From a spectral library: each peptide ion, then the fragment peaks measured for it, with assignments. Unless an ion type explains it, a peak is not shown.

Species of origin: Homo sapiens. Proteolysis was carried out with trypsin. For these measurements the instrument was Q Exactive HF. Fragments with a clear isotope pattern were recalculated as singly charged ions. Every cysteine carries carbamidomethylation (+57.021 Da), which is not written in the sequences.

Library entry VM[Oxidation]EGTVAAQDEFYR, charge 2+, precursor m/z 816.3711
101.071 2 immonium Q
120.081 1 immonium F
171.113 2 internal-VA
175.119 9 y1
183.113 6 b2-64
187.072 2 internal-EG
247.111 26 b2
258.144 2 internal-GTV
259.075 2 internal-M[Oxidation]E-18
277.085 11 internal-M[Oxidation]E
312.154 5 b3-64
334.107 5 internal-M[Oxidation]EG
338.182 4 y2
369.177 7 b4-64
376.154 10 b3
433.175 3 b4
435.155 3 internal-M[Oxidation]EGT
470.225 2 b5-64
485.251 7 y3
506.229 2 a5
516.212 14 b5-18
534.223 5 b5
569.293 2 b6-64
614.294 11 y4
615.281 4 b6-18
640.329 2 b7-64
686.319 3 b7-18
729.321 12 y5
839.366 2 y6-18
857.379 18 y6
928.416 55 y7
999.453 100 y8
1098.522 43 y9
1199.570 15 y10
1238.578 3 y11-18
1256.591 36 y11
1367.622 15 y12-18
1385.634 63 y12
Estimated probability: 0.99

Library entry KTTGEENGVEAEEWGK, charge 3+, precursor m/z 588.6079
102.055 20 immonium E
129.102 38 y1-18
130.086 10 y1-17
147.113 11 y1
159.092 11 immonium W
175.108 5 internal-TT-28
183.077 4 internal-EA-18
186.124 4 y2-18
201.087 6 internal-EA
203.103 5 internal-TT
204.134 18 y2
330.130 7 internal-EAE
390.213 27 y3
409.188 11 b8^2+
517.263 8 b5
519.257 13 y4
630.288 5 y5-18
646.305 9 b6
648.299 19 y5
719.337 43 y6
799.360 11 b8-18
800.346 5 b8-17
817.369 68 b8
830.369 25 y7-18
848.379 100 y7
916.439 7 b9
947.448 5 y8
Estimated probability: 0.99